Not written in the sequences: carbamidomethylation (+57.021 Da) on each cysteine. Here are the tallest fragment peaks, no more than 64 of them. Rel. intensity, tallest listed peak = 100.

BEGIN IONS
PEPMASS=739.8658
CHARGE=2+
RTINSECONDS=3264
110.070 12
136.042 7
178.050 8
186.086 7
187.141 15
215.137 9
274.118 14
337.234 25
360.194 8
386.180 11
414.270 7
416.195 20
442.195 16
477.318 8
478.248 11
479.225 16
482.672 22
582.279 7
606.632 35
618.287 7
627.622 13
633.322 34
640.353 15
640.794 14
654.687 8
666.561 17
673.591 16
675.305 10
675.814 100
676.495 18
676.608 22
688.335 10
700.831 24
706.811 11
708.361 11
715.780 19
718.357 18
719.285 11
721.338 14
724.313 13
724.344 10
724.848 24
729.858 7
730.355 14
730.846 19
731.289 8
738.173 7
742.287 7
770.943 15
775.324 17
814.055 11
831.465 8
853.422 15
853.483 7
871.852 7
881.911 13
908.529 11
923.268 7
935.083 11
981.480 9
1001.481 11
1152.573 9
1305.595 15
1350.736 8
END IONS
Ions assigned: none made
Putative IDs: no confident match

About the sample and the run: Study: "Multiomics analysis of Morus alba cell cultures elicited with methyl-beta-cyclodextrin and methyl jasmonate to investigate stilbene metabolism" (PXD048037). Species: Morus alba. Recorded for this sample: material: suspension culture cells; extract: total protein, phenol extraction, tryptic digest; time: 72 h. The digest was prepared with trypsin. Instrument used: 6550 iFunnel Q-TOF LC/MS. Fragmentation used: CID.